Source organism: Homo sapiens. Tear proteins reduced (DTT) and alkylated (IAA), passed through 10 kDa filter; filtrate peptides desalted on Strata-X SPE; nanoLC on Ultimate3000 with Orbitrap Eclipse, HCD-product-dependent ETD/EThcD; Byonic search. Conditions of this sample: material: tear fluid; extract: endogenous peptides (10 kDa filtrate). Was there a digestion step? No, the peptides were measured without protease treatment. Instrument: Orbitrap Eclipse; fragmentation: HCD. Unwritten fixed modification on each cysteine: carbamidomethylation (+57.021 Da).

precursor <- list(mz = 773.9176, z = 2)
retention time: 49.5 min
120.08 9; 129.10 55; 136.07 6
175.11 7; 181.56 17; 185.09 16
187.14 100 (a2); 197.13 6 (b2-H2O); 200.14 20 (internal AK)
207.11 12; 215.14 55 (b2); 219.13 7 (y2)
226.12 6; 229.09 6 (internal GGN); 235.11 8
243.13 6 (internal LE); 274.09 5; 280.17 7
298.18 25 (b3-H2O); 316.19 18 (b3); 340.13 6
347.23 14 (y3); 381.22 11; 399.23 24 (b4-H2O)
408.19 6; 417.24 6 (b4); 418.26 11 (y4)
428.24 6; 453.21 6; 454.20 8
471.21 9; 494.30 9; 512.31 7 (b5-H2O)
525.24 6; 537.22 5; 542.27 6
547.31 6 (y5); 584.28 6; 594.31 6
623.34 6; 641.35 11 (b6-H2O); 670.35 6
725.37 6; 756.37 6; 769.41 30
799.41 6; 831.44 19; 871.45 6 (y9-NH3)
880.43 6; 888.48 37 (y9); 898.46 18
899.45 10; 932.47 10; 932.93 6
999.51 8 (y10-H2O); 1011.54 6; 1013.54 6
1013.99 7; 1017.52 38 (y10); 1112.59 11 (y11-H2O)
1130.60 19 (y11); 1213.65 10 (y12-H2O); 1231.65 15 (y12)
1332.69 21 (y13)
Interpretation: TLTTLEGGNLEAKVT (confident)
Modifications: none
Error: -2.8 ppm
Matched intensity: 56%
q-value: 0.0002